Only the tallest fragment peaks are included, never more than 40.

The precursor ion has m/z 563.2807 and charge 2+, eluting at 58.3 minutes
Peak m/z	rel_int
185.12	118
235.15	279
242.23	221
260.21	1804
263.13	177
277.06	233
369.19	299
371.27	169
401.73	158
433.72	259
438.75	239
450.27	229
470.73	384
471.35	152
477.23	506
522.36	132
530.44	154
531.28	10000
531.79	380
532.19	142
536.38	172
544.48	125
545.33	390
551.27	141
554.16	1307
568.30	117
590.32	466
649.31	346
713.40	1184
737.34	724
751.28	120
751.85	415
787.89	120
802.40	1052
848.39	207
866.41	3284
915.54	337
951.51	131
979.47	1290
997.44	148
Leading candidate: (fo)-RYEIM(ox)EIK
Probability correct: 85%
Modifications: formylation on the N-terminus and oxidation on M5 | Theoretical neutral mass: 1124.5536 Da | Precursor mass error: -6.0 ppm | Measured neutral mass: 1124.547 Da | Order not fixed by the main ion series: Y2-E3
What each peak is:
260.21	y2
649.31	y5
185.12	b1
477.23	b3
590.32	b4
737.34	b5
369.19	b5^2
866.41	b6
433.72	b6^2
979.47	b7
242.23	y2-H2O
848.39	b6-H2O
554.16	parent-H2O^2

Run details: Species sampled: Prymnesium parvum. Experimental condition: strain: 12B1; material: lyophilized cell pellet; extract: tryptic peptides (urea/SDS lysate). The proteins had been digested by trypsin. Precursors were fragmented using CID; instrument: Orbitrap Fusion. Fragment tolerance: 0.5 m/z.